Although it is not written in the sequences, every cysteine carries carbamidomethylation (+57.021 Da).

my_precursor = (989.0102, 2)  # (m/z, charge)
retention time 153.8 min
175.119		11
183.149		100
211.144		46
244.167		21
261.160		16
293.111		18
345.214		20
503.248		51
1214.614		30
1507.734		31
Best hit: LFPIYEMVESFIYTPK
Chance of being right: 90%
Molecular formula: C97H141N17O25S; Calculated mass: 1976.0005 Da; Precursor error: +2.7 ppm; Explained intensity: 40%; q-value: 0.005; Organism: Ruegeria pomeroyi; Measured neutral mass: 1976.006 Da; Order taken from the database: L1-F2, P3-E6, M7-Y13, P15-K16
Peak assignments: [(244.167, "y2"), (261.160, "b2"), (345.214, "y3"), (503.248, "internal PIYE"), (1214.614, "y10")]

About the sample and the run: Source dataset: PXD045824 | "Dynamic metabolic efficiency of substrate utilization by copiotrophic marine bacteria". Species listed for the study: Alteromonas macleodii and Ruegeria pomeroyi DSS-3. Two copiotrophic marine bacteria, Ruegeria pomeroyi DSS-3 and Alteromonas macleodii MIT1002, were grown in batch culture on glucose, acetate, or both at equal carbon equivalents. Growth, uptake, respiration and gene and protein expression were followed through the growth cycle to understand determinants of bacterial growth and carbon use efficiency. Proteomes of biological triplicates were measured by label-free LC-MS/MS. Conditions of this sample: strain: DSS-3; material: cells; medium: acetate. The digest was prepared with trypsin. Which instrument? Orbitrap Fusion.